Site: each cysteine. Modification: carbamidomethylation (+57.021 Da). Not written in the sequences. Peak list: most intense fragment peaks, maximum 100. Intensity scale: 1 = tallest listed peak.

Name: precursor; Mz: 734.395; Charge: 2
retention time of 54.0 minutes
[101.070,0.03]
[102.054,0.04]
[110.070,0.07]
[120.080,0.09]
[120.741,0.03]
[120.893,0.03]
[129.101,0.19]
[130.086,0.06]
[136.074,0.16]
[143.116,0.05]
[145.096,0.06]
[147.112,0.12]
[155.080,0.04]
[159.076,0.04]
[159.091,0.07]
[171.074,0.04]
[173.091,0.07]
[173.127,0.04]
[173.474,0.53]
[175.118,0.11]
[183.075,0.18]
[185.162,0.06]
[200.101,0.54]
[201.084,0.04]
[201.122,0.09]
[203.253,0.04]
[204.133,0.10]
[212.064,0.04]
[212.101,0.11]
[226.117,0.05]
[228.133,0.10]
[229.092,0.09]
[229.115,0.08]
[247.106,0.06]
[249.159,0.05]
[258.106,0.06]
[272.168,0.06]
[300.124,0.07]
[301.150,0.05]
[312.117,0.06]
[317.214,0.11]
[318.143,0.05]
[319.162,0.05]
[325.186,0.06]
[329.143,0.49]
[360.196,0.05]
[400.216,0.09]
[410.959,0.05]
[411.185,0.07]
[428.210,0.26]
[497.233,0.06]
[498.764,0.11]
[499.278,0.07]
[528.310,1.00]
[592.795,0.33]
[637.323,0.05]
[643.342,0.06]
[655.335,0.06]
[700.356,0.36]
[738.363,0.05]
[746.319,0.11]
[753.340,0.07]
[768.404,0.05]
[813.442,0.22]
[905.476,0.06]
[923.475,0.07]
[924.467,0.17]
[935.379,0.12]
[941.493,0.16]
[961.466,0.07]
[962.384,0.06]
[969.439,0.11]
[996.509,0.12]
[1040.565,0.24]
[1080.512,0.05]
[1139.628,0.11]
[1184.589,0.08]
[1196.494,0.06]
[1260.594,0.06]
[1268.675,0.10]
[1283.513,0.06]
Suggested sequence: unknown
Neutral mass: 1466.775 Da

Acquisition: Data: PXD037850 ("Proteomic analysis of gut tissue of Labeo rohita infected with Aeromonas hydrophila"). The origin of the sample is Labeo rohita. Conditions of this sample: material: intestine tissue; treatment: vehicle (PBS injection); time: 48 hours post infection. Digested with trypsin. Instrument = Orbitrap Fusion; fragmentation = HCD.